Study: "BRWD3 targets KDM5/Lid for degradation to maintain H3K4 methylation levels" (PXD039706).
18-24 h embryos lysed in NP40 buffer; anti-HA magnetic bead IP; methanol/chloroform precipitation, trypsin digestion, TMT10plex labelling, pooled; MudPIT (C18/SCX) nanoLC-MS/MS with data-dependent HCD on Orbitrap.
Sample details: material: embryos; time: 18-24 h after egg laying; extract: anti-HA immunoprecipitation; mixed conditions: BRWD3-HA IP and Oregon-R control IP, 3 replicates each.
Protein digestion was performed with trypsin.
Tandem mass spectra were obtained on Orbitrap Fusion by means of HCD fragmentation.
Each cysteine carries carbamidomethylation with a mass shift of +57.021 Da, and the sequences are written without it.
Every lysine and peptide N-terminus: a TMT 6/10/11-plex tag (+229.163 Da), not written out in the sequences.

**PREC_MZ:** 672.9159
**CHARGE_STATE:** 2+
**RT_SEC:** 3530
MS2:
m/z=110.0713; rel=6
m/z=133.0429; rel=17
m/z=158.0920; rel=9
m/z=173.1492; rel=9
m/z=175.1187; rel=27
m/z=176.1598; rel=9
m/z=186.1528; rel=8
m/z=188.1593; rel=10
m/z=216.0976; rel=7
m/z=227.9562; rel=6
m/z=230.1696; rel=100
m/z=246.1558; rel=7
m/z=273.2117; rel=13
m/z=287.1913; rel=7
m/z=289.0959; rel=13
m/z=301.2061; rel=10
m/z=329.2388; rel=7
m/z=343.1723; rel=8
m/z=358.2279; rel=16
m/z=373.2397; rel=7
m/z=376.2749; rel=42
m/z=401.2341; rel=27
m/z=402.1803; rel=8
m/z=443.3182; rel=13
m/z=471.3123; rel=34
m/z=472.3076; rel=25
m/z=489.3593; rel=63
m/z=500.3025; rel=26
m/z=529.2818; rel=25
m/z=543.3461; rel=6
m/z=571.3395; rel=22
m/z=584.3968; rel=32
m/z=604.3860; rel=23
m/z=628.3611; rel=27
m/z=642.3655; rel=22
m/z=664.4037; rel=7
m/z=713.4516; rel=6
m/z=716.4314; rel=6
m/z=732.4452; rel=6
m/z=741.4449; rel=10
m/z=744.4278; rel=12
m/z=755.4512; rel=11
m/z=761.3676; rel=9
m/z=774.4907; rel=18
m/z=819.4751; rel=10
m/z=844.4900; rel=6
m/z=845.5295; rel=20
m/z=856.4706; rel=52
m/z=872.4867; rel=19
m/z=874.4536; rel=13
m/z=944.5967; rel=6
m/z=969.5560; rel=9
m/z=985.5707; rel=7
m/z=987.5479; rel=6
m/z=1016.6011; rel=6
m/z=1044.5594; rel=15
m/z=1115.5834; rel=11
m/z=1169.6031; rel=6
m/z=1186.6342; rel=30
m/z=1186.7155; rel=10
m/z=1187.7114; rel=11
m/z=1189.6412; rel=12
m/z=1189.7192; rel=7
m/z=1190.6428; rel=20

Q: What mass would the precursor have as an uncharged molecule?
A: Applying (m/z − 1.00728) × 2 yields 1343.817 Da.

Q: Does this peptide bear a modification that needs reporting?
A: Modifications to report: none.

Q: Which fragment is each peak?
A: 230.1696 [tag ion]; 287.1913 [b1]; 373.2397 [a2]; 376.2749 [y1]; 401.2341 [b2]; 472.3076 [a3]; 489.3593 [y2]; 500.3025 [b3]; 543.3461 [a4]; 571.3395 [b4]; 604.3860 [y3]; 628.3611 [b5]; 664.4037 [precursor-NH3++]; 713.4516 [a6]; 741.4449 [b6]; 774.4907 [y5]; 845.5295 [y6]; 856.4706 [b7]; 944.5967 [y7]; 969.5560 [b8]

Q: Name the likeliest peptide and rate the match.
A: GNVAGIDIK - firm, 99%

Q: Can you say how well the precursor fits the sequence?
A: The calculated value is m/z 672.9162, and the resulting error is -0.4 ppm.

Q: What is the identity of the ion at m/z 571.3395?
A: The annotation at m/z 571.3395 is b4, which stands for the first 4 residues (GNVA), charge 1+.

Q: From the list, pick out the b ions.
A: b1, b2, b3, b4, b5, b6, b7 and b8.